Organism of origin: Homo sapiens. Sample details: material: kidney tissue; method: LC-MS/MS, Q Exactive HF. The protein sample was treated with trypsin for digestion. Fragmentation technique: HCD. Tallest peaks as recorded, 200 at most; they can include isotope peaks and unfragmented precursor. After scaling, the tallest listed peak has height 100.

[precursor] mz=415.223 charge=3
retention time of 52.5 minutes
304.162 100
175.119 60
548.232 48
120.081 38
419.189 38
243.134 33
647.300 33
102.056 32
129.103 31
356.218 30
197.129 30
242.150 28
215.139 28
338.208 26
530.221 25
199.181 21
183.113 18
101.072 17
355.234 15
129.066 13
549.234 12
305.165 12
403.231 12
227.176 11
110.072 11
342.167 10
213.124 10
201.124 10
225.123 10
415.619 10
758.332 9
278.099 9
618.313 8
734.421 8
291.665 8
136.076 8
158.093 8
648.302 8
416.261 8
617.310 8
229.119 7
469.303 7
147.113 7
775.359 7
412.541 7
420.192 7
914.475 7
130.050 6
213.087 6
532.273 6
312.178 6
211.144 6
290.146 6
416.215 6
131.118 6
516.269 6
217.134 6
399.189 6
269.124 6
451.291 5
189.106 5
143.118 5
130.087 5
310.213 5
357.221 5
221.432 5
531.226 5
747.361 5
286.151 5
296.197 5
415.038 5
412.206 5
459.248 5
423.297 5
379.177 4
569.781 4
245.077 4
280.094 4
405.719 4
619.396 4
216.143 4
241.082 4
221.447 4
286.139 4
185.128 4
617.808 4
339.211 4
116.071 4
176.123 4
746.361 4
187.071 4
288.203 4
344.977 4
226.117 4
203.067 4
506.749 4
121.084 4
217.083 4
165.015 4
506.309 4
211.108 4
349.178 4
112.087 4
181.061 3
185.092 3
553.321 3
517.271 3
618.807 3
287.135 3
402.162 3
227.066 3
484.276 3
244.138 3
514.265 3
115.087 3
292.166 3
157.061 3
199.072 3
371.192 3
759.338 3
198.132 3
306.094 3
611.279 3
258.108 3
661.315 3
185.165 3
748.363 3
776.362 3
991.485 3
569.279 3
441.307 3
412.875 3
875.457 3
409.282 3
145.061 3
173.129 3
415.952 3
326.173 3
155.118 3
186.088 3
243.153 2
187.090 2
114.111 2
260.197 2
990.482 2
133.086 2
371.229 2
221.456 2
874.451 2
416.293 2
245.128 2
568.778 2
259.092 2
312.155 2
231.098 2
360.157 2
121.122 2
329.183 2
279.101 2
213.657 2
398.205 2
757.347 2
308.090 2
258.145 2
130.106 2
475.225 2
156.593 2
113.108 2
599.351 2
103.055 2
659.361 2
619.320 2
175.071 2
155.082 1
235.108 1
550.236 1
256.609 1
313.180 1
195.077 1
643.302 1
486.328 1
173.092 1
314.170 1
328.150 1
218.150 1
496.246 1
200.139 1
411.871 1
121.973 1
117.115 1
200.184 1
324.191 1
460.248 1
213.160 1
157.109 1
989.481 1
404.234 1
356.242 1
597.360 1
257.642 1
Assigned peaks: 175.119 y_1+ +R, 304.162 y_2+ +E, 419.189 y_3+ +D, 548.232 y_4+ +E, 647.300 y_5+ +V, 775.359 y_6+ +Q, 243.134 b_2+ +EI, 356.218 b_3+ +L, 469.303 b_4+ +L, 597.360 b_5+ +Q, 157.109 y_1-H2O+, 158.093 y_1-NH3+, 286.151 y_2-H2O+, 287.135 y_2-NH3+, 402.162 y_3-NH3+, 530.221 y_4-H2O+, 757.347 y_6-H2O+, 758.332 y_6-NH3+, 379.177 y_6-H2O++, 225.123 b_2-H2O+, 338.208 b_3-H2O+, 451.291 b_4-H2O+, 102.056 a_1+, 215.139 a_2+, 441.307 a_4+, 199.181 IL-CO internal, 201.124 VE-CO internal, 211.108 VE-H2O internal, 217.083 ED-CO internal, 227.066 ED-H2O internal, 227.176 IL internal, 229.119 VE internal, 242.150 LQ internal, 245.077 ED internal, 355.234 LLQ internal, 101.072 imm Q, 112.087 imm R-NH3, 176.123 y_1+ isotope, 200.184 IL-CO internal isotope, 216.143 a_2+ isotope, 243.153 LQ internal isotope, 244.138 b_2+ isotope, 305.165 y_2+ isotope, 339.211 b_3-H2O+ isotope, 357.221 b_3+ isotope, 420.192 y_3+ isotope, 531.226 y_4-H2O+ isotope, 549.234 y_4+ isotope, 550.236 y_4+ 2nd isotope, 648.302 y_5+ isotope, 759.338 y_6-NH3+ isotope, 776.362 y_6+ isotope
Best candidate: EILLQVEDER, probability 99%
PTMs: none
Share of listed intensity explained: 53%
Backbone bonds with an ion: 8 of 9
Protein: Myosin-11 (MYH11, P35749)
Residues the ladder does not order: E1-I2